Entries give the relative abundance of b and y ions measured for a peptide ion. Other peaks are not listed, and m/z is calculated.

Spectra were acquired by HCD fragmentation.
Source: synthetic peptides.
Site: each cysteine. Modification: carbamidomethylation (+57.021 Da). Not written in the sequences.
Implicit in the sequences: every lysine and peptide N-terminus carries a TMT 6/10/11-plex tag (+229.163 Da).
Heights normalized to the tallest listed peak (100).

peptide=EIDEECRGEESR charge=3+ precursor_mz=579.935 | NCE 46
175.119 54 y1+
262.151 97 y2+
359.213 65 b1+
367.183 3 y6++
391.194 21 y3+
447.198 21 y7++
472.297 27 b2+
511.720 6 y8++
520.236 9 y4+
576.241 18 y9++
577.258 58 y5+
581.274 4 b7++
587.324 100 b3+
609.785 2 b8++
633.754 2 y10++
674.306 8 b9++
690.296 4 y11++
716.366 37 b4+
738.827 2 b10++
782.343 3 b11++
845.409 14 b5+

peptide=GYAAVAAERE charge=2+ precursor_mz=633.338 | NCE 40
148.060 21 y1+
287.192 27 b1+
288.143 3 y5++
304.162 38 y2+
433.204 3 y3+
450.255 21 b2+
504.241 7 y4+
521.292 33 b3+
559.811 13 b9++
575.278 11 y5+
592.329 100 b4+
674.347 9 y6+
691.398 72 b5+
745.384 12 y7+
762.435 47 b6+
816.421 15 y8+
833.472 21 b7+
962.514 13 b8+
979.484 27 y9+

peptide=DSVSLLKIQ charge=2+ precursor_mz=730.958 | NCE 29
345.197 25 b1+
531.298 12 b3+
601.381 88 b7++
617.418 12 y3+
657.924 100 b8++

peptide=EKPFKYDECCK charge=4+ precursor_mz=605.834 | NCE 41
358.739 34 b2++
359.213 43 b1+
376.276 59 y1+
439.955 7 b5+++
480.800 10 b4++
494.309 5 b6+++
532.652 100 b7+++
536.306 43 y2+
575.666 14 b8+++
629.009 7 b9+++
688.040 14 y10+++
696.337 44 y3+
716.471 19 b2+
740.960 19 b6++
825.380 72 y4+
852.928 45 y9++
862.995 7 b8++
940.407 27 y5+
960.592 7 b4+
1103.470 30 y6+